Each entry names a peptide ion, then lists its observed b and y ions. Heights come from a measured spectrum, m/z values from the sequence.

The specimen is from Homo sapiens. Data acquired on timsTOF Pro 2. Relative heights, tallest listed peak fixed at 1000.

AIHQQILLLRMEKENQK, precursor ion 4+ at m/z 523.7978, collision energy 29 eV
289.6559  853 b5^2
322.1874  378 b3
346.1979  827 b6^2
389.2143  686 y3
450.2459  455 b4
518.2569  237 y4
578.3045  513 b5
588.3137  859 y9^2
644.8557  64 y10^2
691.3886  1000 b6
701.3978  949 y11^2
723.9161  474 b12^2
757.9398  545 y12^2
804.4727  346 b7
821.9691  577 y13^2
1175.6201  231 y9

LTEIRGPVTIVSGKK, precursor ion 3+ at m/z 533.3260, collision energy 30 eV
419.2613  505 y4
518.3297  358 y5
571.3562  557 y11^2
627.8983  727 y12^2
631.4138  642 y6
670.3882  415 b6
692.4196  533 y13^2
732.4614  260 y7
742.9434  1000 y14^2
767.4410  693 b7
928.5826  274 y9
967.5571  458 b9
985.6041  146 y10
1080.6411  264 b10

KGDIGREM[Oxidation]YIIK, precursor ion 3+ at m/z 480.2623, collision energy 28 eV
471.2562  682 b5
513.2761  710 y8^2
569.8181  676 y9^2
590.2950  665 b10^2
627.3315  375 y10^2
627.3573  1000 b6
646.8370  659 b11^2
1179.5826  62 b10

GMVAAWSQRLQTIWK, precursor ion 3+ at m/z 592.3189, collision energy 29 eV
288.1376  208 b3
333.1921  241 y2
359.1747  128 b4
430.2119  45 b5
472.7874  263 y7^2
547.3239  195 y4
580.3328  383 y9^2
616.2912  177 b6
673.3724  335 y10^2
675.3824  111 y5
708.8910  500 y11^2
744.4095  780 y12^2
793.9437  1000 y13^2
944.5676  163 y7
1072.6262  107 y8
1345.7375  117 y10
1442.7573  119 b13

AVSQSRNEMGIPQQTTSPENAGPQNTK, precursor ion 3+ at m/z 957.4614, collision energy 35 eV
644.3362  576 y6
715.3734  400 y7
743.3795  315 b7
814.3965  618 b15^2
849.4081  655 y16^2
864.9203  267 b16^2
934.4609  1000 y18^2
958.4589  648 y9
1003.4625  412 b9
1021.4840  491 b19^2
1055.5116  612 y10
1060.4840  509 b10
1142.5437  455 y11
1173.5681  436 b11
1398.6794  370 b13
1472.6976  352 y14

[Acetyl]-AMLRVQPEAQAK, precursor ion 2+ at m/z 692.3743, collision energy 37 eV
245.0954  242 b2
346.2085  398 y3
358.1795  246 b3
417.2456  371 y4
514.2806  299 b4
546.2882  158 y5
613.3490  259 b5
643.3409  219 y6
741.4076  1000 b6
771.3995  198 y7
838.4604  162 b7
870.4680  126 y8
967.5030  497 b8
1038.5400  387 b9
1139.6531  120 y10
1166.5986  352 b10
1237.6357  69 b11

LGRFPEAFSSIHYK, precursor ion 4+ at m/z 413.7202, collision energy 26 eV
327.2139  619 b3
441.2294  506 y7^2
447.2350  565 y3
474.2823  744 b4
560.3191  1000 y4
647.3511  435 y5
700.3777  423 b6
734.3832  381 y6
771.4148  411 b7
881.4516  536 y7
952.4887  315 y8

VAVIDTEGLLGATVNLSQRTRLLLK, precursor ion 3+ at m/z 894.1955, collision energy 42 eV
270.1812  616 b3
383.2653  358 b4
498.2922  459 b5
599.3399  836 b6
671.4199  773 y11^2
728.3825  465 b7
785.4040  710 b8
835.5072  484 y15^2
892.0493  484 y16^2
898.4880  773 b9
899.6149  396 y7
948.5913  610 y17^2
977.1020  648 y18^2
1011.5721  327 b10
1041.6233  654 y19^2
1092.1471  598 y20^2
1149.6606  780 y21^2
1206.2026  459 y22^2
1255.7368  1000 y23^2
1291.2554  629 y24^2

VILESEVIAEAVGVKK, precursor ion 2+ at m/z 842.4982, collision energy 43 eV
213.1598  854 b2
275.2078  385 y2
326.2438  938 b3
431.2976  477 y4
455.2864  700 b4
530.3661  592 y5
542.3184  584 b5
601.4032  369 y6
671.3610  477 b6
730.4457  723 y7
770.4294  308 b7
801.4829  546 y8
883.5135  1000 b8
914.5670  916 y9
1013.6354  461 y10
1083.5933  916 b10
1142.6780  615 y11
1229.7100  315 y12
1253.6987  577 b12
1358.7526  231 y13
1471.8367  223 y14

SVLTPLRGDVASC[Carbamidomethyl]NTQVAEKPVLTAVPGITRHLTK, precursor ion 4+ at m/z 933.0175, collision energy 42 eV
300.1918  280 b3
401.2395  325 b4
498.2922  283 b5
511.8089  516 y9^2
561.3431  290 y10^2
598.8353  433 b12^2
755.4523  229 y6
786.3959  318 b15^2
801.9882  373 y15^2
868.5363  210 y7
899.9595  369 b17^2
925.5578  191 y8
935.4780  376 b18^2
966.0754  290 y18^2
1015.6097  513 y19^2
1022.6105  1000 y9
1038.5942  188 b10
1064.0468  318 b20^2
1109.6313  350 b11
1196.6633  213 b12
1218.6494  290 b23^2
1304.6918  229 b25^2
1354.2260  325 b26^2
1699.8431  172 b16

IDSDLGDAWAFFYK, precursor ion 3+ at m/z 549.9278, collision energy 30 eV
310.1761  1000 y2
316.1503  664 b3
431.1772  771 b4
457.2445  680 y3
604.3130  721 y4
716.3098  410 b7
787.3469  828 b8
861.4294  500 y6
932.4665  558 y7
1044.4633  672 b10
1104.5149  590 y9

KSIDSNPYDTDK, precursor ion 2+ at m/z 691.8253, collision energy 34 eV
363.1874  685 y3
444.2453  463 b4
478.2144  396 y4
645.3203  523 b6
738.3304  383 y6
742.3730  604 b7
939.4054  409 y8
1020.4633  517 b9
1054.4324  477 y9
1167.5165  322 y10
1236.5378  295 b11
1254.5485  1000 y11

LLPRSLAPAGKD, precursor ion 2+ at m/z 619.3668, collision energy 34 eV
319.1612  1000 y3
390.1983  803 y4
487.2511  786 y5
558.2882  530 y6
680.4454  154 b6
751.4825  966 b7
758.4043  744 y8
914.5054  402 y9
919.5724  470 b9
976.5938  727 b10
1011.5582  385 y10